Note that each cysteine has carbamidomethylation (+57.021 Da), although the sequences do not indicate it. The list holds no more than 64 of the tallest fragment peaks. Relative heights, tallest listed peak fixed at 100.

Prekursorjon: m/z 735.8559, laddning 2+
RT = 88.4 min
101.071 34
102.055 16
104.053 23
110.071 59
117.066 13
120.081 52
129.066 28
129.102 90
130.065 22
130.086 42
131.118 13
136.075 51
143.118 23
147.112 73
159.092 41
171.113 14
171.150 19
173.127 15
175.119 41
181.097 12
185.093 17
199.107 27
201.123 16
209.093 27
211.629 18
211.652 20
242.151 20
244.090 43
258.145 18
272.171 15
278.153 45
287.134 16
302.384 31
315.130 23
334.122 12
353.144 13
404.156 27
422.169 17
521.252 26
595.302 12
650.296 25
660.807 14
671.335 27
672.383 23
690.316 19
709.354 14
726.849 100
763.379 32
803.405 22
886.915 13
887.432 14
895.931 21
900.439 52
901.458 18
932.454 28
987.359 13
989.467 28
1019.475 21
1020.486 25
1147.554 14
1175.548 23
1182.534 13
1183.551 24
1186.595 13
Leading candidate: EPGSSLHLEGWMK, 0.99
Modifications: none; Theoretical neutral mass: 1469.6973 Da; Intensity explained: 51%; Cleavages seen: 7 of 12; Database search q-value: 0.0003; Protein: Citron Rho-interacting kinase (Cit, P49025); Residues: 1465-1477; Order not fixed by the main ion series: P2-L6, G10-W11
Peak labels: parent-H2O++ (726.849) | y_1-H2O (129.102) | y_1 (147.112) | immonium H (110.071) | y_7 (900.439) | y_2 (278.153) | y_1-NH3 (130.086) | immonium W (159.092) | y_6 (763.379) | b_10-H2O (989.467) | b_9-H2O (932.454) | a_2 (199.107) | y_12++ (671.335) | b_2-H2O (209.093) | y_4 (521.252) | y_5 (650.296) | immonium M (104.053) | b_11-H2O (1175.548) | b_8-H2O (803.405) | b_7-H2O (690.316) | a_1 (102.055) | SL internal (201.123) | SL-CO internal (173.127) | b_4-H2O (353.144)

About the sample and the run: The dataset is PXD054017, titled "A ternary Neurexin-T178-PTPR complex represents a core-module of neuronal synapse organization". Organisms in this study: Mus musculus and Rattus norvegicus. Conditions of this sample: material: brain membrane fraction; treatment: none (input membranes); method: Q Exactive HF-X, HCD top25. The digesting enzyme was trypsin. Acquired with HCD fragmentation.